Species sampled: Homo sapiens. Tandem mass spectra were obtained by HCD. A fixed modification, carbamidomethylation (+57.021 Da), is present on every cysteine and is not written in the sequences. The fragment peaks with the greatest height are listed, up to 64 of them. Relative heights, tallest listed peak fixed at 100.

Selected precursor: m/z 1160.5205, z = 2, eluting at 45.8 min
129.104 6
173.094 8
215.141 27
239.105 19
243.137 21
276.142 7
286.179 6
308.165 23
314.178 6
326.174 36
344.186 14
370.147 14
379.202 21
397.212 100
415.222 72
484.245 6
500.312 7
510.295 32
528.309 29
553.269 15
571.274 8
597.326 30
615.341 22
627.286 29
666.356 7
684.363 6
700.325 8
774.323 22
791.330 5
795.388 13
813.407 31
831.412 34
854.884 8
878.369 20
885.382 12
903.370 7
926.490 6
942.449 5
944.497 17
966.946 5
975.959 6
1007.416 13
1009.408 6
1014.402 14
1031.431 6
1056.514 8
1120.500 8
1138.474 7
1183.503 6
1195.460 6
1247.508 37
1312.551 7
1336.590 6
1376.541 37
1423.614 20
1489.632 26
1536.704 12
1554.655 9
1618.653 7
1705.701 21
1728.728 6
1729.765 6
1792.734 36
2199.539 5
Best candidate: EITALSSEIESEQEM(ox)KEMGY
Assignment confidence: 0.99
Alternative assignments: none
Chemical formula: C96H154N22O40S2 | Calculated monoisotopic mass: 2319.0134 Da | Intensity explained: 74% | Species: Homo sapiens
Explained peaks: b4-H2O+ = 397.212; b4+ = 415.222; y10+ = 1247.508; y11+ = 1376.541; b3-H2O+ = 326.174; y15+ = 1792.734; b8+ = 831.412; b5-H2O+ = 510.295; b8-H2O+ = 813.407; b6-H2O+ = 597.326; b5+ = 528.309; y5+ = 627.286; a2+ = 215.141; y12+ = 1489.632; b6+ = 615.341; y6+ = 774.323; y14+ = 1705.701; b2+ = 243.137; y2+ = 239.105; b9+ = 944.497; y3+ = 370.147; b3+ = 344.186; y8-NH3+ = 1014.402; int. TA = 173.094; a5+ = 500.312; int. M(ox)K = 276.142; y7+ = 903.370; y11-CH4SO+ = 1312.551; y13+ = 1618.653; int. ITA = 286.179; b9-H2O+ = 926.490; b7-H2O+ = 684.363; y10-CH4SO+ = 1183.503; b17++ = 975.959; y8+ = 1031.431; b17-H2O++ = 966.946